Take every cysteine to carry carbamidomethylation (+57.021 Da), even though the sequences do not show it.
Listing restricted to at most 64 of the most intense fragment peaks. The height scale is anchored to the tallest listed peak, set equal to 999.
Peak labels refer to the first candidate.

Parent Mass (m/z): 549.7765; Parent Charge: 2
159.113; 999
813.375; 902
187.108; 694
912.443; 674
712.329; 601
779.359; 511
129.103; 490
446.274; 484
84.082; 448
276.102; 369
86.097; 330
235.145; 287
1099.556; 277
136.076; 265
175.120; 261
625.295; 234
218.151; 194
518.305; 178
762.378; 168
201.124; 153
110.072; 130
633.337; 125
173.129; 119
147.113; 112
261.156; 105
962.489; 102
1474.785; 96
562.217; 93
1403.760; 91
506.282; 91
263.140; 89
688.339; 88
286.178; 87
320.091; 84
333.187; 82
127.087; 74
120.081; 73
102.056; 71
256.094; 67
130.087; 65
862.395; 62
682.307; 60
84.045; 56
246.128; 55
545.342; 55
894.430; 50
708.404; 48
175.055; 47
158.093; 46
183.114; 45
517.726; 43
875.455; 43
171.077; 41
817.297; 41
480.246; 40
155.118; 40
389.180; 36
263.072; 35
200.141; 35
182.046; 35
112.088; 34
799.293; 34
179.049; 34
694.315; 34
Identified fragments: a2 = 159.113; y7 = 813.375; b2 = 187.108; y8 = 912.443; y6 = 712.329; immonium Y = 136.076; y1 = 175.120; y5 = 625.295; int(VT) = 201.124; int(VT-CO) = 173.129; b3 = 286.178; immonium E = 102.056; immonium E-H2O = 84.045; y8-H2O = 894.430; y1-NH3 = 158.093; int(VT-H2O) = 183.114; immonium R-NH3 = 112.088; y6-H2O = 694.315
Top candidate: SVVTSGTYER
Chance of being right: 99%
PTMs: none | Theoretical neutral mass: 1097.5353 Da | Precursor mass error: +2.9 ppm | Explained intensity: 47% | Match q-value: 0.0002

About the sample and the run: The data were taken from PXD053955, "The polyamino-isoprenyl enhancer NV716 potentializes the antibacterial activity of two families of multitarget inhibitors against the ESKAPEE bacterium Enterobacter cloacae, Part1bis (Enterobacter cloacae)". Sample from Enterobacter cloacae. Proteolysis was carried out with trypsin. The experiment used Q Exactive Plus as its mass spectrometer. Processing: isotope clusters collapsed and converted to charge 1; other peaks left as measured.